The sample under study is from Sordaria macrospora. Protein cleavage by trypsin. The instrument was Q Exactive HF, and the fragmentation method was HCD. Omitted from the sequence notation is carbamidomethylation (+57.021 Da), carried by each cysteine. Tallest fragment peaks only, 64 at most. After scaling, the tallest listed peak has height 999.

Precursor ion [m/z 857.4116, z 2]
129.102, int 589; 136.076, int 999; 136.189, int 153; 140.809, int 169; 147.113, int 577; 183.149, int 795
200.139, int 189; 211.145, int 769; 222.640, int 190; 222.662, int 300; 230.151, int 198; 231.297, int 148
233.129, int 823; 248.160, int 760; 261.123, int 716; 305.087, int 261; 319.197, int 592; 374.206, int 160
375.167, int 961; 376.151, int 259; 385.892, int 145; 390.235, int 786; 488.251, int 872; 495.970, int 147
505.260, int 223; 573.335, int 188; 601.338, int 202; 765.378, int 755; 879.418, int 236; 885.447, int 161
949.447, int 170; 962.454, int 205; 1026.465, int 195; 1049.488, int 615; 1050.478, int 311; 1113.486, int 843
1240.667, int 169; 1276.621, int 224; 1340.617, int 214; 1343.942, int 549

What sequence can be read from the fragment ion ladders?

The precursor m/z of 857.4116 at charge 2+ translates to a neutral mass of 1712.809 Da.

Reading from the C-terminal end, the y series starts at water plus a proton (19.018):
y1 147.113: +128.095 = K
y2 248.160: +101.047 = T
y3 319.197: +71.037 = A
y4 390.235: +71.038 = A
y5 505.260: +115.025 = D
y7 765.378: +260.118 = a gap, perhaps L/I + M(+15.99), or P + Y
y8 879.418: +114.040 = N
y9 1026.465: +147.047 = M(+15.99)
y10 1113.486: +87.021 = S
y12 1340.617: +227.131 = a gap, perhaps A + R, or L/I + N, or Q + V
From the last y ion to the intact peptide (MH+): 373.20 = a gap, not read here

b ions read from the N-terminal end; the starting point is a proton (1.007):
b2 211.145: +210.138 = a gap, perhaps L/I + P
b3 374.206: +163.061 = Y
b4 488.251: +114.045 = N
b5 601.338: +113.087 = L/I
b ion 949.447: +348.109 = a gap, not read here

Partial sequence: <gap 210.138>YNLSM(+15.99)N<gap 260.118>DAATK. Each L may be isoleucine.

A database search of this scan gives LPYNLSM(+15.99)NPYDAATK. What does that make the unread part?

210.138: LP, 210.137 by calculation
260.118: PY, 260.116 by calculation
Whole peptide: calculated 1712.808 Da, measured 1712.809.

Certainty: very strong, 99%
Annotation: y1-H2O at 129.102, Imm-Y at 136.076, y1 at 147.113, a2 at 183.149, b2 at 211.145, y2-H2O at 230.151, PY-CO internal at 233.129, y2 at 248.160, PY internal at 261.123, y3 at 319.197, b3 at 374.206, PYN internal at 375.167, PYD internal at 376.151, y4 at 390.235, b4 at 488.251, y5 at 505.260, b5 at 601.338, y7 at 765.378, y8 at 879.418, b8-CH4SO at 885.447, b8 at 949.447, y9-CH4SO at 962.454, y9 at 1026.465, y10-CH4SO at 1049.488, y10 at 1113.486, y12-CH4SO at 1276.621, y12 at 1340.617